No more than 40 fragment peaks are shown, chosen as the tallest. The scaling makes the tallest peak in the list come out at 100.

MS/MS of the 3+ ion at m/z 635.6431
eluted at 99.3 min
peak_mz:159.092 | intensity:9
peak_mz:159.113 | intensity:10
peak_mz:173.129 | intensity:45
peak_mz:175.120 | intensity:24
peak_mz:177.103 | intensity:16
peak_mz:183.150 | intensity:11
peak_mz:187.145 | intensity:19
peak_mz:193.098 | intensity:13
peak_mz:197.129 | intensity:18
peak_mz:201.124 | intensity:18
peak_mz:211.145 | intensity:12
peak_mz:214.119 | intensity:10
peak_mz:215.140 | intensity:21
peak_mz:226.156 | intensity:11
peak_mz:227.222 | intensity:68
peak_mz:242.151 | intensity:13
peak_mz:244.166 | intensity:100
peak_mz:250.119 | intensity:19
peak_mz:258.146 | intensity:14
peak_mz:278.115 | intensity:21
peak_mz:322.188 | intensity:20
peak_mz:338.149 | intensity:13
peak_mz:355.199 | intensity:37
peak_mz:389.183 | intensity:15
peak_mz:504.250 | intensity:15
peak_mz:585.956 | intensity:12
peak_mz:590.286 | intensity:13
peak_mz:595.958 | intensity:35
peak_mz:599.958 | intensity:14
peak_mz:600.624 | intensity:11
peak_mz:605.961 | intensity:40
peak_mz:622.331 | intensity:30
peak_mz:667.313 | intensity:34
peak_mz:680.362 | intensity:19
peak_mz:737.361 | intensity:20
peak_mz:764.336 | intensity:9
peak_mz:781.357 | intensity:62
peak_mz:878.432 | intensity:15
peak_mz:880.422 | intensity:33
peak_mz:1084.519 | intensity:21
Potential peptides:
1. ITGQ(deam)SLGYGFVNYMEPK | highly likely, 90%
Molecular formula: C87H129N19O27S | Source protein: ELAV-like protein (elavl2, A0A2R8S0A2) | Observed mass: 1903.907 Da | Residues whose order the peaks leave open: I1-T2, G3-Y8, M14-E15, P16-K17
Peak annotations:
244.17 → y2+
504.25 → y4+
667.31 → y5+
781.36 → y6+
880.42 → y7+
1084.52 → y9+
215.14 → b2+
878.43 → b9+
226.16 → y2-H2O+
355.20 → y3-H2O+
764.34 → y6-NH3+
197.13 → b2-H2O+
187.15 → a2+
173.13 → SL-CO internal
201.12 → SL internal
214.12 → VN internal
250.12 → NY-CO internal
258.15 → SLG internal
278.12 → NY internal

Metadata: The sample was obtained from Danio rerio. Digest: trypsin. Fragmentation type: HCD.